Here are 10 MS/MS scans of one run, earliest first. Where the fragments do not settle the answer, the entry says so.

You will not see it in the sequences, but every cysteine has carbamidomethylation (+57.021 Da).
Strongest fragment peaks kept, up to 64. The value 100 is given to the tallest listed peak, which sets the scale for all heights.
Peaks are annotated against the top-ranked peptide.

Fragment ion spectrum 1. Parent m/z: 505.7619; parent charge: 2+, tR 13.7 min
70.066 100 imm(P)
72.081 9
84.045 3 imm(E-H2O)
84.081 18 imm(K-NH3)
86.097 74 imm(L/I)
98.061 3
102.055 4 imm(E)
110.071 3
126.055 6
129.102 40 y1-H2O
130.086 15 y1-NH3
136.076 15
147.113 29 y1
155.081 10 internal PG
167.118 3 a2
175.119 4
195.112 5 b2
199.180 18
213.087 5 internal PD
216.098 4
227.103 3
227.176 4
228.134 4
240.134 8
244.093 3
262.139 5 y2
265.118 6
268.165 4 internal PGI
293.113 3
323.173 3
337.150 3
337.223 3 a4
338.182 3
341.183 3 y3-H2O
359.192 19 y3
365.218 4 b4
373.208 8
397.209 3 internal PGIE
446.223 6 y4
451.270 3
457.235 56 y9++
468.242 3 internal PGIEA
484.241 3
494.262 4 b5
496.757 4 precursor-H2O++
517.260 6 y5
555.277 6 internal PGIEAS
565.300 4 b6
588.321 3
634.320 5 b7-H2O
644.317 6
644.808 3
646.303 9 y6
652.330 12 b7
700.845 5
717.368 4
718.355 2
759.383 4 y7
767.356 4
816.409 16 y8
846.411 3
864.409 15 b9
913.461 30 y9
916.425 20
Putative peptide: PPGIEASPDK
Confidence: 99%
PTMs: none | Error: +1.2 ppm | Protein's organism: Homo sapiens | Stretches of unproven order: none

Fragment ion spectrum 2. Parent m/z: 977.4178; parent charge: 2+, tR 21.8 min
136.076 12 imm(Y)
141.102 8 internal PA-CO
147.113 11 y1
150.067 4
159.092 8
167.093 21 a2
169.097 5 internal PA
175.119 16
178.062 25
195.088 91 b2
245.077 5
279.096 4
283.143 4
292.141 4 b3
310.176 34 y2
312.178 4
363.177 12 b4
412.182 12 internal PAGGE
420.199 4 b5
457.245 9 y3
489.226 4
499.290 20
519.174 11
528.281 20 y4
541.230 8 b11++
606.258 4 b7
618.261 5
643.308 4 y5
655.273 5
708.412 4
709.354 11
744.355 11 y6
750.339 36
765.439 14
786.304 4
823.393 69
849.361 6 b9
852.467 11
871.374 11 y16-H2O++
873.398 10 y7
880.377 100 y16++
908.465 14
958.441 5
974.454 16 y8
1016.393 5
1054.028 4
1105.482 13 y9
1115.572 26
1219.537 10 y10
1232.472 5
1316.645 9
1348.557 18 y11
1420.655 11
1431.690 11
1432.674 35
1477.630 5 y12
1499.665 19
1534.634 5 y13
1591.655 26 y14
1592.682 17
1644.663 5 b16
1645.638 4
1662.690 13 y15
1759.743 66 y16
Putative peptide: GHPAGGEENMTETDAFYK
Confidence: 99%
PTMs: none | Error: -0.0 ppm | Protein's organism: Homo sapiens | Stretches of unproven order: G1-H2

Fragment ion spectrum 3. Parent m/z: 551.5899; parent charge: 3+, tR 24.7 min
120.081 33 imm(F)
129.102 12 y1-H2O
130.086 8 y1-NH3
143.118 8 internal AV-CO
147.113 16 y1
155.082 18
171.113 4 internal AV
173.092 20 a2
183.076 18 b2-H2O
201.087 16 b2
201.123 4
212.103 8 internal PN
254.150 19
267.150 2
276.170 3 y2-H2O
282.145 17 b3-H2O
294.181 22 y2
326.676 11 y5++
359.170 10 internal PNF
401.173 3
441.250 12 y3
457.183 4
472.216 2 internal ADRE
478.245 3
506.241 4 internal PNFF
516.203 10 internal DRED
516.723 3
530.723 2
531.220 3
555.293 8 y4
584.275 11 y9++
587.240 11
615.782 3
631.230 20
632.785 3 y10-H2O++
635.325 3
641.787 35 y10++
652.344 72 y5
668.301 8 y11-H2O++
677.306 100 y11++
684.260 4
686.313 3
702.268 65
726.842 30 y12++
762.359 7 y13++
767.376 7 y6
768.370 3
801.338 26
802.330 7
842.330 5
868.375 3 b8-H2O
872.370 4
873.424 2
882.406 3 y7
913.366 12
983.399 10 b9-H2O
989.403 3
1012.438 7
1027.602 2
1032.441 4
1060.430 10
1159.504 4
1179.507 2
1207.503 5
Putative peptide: EAVADREDDPNFFK
Confidence: 99%
PTMs: none | Error: +0.0 ppm | Protein's organism: Homo sapiens | Stretches of unproven order: R6-E7

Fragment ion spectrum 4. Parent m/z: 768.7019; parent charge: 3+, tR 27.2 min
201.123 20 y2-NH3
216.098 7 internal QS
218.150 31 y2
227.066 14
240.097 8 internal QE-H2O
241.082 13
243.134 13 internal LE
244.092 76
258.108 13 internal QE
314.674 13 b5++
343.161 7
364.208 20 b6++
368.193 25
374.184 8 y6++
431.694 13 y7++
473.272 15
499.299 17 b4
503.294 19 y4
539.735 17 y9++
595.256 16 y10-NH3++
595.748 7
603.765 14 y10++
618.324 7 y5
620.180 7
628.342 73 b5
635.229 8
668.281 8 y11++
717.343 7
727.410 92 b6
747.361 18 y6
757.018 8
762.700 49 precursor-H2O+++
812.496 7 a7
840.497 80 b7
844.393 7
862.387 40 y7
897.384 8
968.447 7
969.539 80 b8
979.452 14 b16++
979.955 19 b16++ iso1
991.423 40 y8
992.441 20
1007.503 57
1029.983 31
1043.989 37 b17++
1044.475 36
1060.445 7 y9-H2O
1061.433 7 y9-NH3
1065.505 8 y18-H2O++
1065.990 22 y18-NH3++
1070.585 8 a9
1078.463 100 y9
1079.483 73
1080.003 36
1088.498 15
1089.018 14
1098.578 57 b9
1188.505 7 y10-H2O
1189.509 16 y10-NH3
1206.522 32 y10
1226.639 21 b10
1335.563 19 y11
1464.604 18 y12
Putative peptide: RTIQEVLEEQSEDEDREAK
Confidence: 99%
PTMs: none | Error: -1.7 ppm | Protein's organism: Homo sapiens | Stretches of unproven order: R1-Q4, A18-K19

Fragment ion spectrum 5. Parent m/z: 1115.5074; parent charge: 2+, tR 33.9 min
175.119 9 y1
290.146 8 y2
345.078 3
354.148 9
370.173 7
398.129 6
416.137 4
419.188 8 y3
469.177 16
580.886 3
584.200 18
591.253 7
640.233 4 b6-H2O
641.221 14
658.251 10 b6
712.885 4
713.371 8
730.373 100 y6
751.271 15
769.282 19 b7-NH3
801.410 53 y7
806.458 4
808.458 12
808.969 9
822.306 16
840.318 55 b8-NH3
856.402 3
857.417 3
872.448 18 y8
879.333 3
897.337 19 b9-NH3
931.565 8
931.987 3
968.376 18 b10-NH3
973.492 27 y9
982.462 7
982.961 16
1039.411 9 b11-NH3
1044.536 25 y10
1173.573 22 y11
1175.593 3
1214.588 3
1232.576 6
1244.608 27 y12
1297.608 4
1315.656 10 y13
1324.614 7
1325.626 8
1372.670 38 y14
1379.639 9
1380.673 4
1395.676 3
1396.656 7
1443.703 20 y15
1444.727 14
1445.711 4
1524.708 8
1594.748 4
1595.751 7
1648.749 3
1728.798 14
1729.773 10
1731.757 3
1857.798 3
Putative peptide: CPLDDGQAGAAEATAAPTLEDR isolated at M+1
Confidence: 90%
PTMs: only the fixed ones | Protein's organism: Homo sapiens | Stretches of unproven order: C1-G6, P17-L19

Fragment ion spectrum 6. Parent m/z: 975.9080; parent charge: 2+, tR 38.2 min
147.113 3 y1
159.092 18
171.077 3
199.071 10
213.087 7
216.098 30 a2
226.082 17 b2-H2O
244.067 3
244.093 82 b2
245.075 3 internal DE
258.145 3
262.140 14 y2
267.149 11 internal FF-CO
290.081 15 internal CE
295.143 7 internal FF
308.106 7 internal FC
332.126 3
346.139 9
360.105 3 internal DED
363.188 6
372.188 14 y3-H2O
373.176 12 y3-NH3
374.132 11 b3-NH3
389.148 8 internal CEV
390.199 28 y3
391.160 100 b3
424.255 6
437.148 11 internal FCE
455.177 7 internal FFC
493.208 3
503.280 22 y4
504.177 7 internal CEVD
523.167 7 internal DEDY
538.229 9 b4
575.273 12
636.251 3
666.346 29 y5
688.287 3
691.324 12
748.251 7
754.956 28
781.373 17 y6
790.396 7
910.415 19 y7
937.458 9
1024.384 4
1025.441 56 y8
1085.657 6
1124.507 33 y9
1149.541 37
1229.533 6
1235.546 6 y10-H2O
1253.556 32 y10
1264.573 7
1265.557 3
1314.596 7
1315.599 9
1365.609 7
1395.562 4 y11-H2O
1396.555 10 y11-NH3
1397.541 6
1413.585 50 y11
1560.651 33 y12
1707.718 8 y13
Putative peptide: NEFFCEVDEDYIQDK
Confidence: 99%
PTMs: only the fixed ones | Error: +1.3 ppm | Protein's organism: Homo sapiens | Stretches of unproven order: N1-E2

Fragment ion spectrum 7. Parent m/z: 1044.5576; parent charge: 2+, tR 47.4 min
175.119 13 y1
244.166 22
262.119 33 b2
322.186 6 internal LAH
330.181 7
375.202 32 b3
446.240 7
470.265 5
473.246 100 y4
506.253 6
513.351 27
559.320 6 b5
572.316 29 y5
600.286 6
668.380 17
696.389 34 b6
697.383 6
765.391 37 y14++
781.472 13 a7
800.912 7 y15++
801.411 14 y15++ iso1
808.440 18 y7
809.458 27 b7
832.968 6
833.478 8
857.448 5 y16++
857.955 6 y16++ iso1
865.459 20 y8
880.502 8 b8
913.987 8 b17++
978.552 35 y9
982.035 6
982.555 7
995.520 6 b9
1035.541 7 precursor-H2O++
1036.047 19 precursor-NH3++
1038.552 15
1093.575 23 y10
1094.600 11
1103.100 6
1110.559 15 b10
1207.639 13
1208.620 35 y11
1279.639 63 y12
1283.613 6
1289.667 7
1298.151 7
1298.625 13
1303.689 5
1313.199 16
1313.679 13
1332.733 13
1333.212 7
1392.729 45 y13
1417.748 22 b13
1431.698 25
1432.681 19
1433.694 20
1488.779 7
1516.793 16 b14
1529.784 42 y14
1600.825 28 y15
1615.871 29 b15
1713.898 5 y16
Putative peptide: FNLLAHLADDLGHVVPNSR
Confidence: 99%
PTMs: none | Error: +4.5 ppm | Protein's organism: Homo sapiens | Stretches of unproven order: F1-N2, P16-N17

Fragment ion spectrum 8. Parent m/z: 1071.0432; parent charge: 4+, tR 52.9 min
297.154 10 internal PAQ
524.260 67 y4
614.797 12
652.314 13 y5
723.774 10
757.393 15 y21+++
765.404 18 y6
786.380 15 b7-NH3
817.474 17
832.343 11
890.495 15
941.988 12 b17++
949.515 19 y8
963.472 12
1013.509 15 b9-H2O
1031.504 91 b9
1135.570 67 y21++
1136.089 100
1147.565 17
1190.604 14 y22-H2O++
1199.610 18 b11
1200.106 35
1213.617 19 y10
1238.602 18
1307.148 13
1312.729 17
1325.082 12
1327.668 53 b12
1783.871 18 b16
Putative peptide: RALEAFDLDPAQWGVNVQPYSGSPANLAVYTALLQPHDR isolated at M+1
Confidence: 65%
Lower-ranked matches: RALEAFDLDPAQWGVNVQPYSGSPAN(deam)LAVYTALLQPHDR (15%); RALEAFDLDPAQWGVNVQ(deam)PYSGSPANLAVYTALLQPHDR (10%)
Protein's organism: Homo sapiens

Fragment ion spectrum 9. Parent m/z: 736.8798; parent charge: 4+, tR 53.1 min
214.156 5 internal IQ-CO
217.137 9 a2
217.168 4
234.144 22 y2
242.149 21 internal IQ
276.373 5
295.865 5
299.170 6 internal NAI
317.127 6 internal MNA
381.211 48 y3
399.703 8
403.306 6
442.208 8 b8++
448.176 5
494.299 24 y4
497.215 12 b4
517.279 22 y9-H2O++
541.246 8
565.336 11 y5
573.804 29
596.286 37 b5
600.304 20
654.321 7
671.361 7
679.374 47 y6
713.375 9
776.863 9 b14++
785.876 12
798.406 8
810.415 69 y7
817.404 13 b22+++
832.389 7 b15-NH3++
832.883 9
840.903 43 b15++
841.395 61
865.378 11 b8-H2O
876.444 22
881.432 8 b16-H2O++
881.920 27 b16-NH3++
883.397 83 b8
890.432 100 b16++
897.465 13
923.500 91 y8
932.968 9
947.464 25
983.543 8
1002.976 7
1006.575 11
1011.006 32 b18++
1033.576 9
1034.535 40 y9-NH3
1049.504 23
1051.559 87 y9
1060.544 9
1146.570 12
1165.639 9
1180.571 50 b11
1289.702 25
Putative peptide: LMDHVGTEPSIKEDQVIQLMNAIFSK isolated at M+1
Confidence: 90%
PTMs: none | Protein's organism: Homo sapiens | Stretches of unproven order: L1-H4, G6-E8, P9-I11, K12-D14, S25-K26

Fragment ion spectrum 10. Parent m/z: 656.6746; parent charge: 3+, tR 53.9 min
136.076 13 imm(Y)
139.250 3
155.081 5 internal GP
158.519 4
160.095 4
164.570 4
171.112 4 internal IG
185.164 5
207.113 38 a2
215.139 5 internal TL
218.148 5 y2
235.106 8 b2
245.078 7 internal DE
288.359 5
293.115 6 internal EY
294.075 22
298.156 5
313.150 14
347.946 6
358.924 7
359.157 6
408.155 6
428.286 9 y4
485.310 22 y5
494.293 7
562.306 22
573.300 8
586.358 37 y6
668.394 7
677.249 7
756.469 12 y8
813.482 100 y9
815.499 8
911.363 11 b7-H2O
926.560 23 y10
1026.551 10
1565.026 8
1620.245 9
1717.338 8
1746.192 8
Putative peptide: SFDEYWTLIGGITGPIAK
Confidence: 90%
PTMs: none | Error: -1.0 ppm | Protein's organism: Homo sapiens | Stretches of unproven order: S1-F2, D3-L8, G11-I12, P15-I16, A17-K18

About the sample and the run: The analysed material came from Homo sapiens. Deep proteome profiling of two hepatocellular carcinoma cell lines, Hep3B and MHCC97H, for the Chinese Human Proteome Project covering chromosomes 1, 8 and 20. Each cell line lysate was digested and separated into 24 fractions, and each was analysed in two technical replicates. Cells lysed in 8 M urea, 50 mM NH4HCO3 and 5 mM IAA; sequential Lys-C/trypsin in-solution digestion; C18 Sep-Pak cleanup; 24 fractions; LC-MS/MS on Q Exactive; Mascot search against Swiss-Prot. The sample: run type: fraction series; strain: Hep3B; material: cells; health: hepatocellular carcinoma; method: Q Exactive, data-dependent LC-MS/MS; fraction: fraction 18. Fragmentation was carried out by HCD.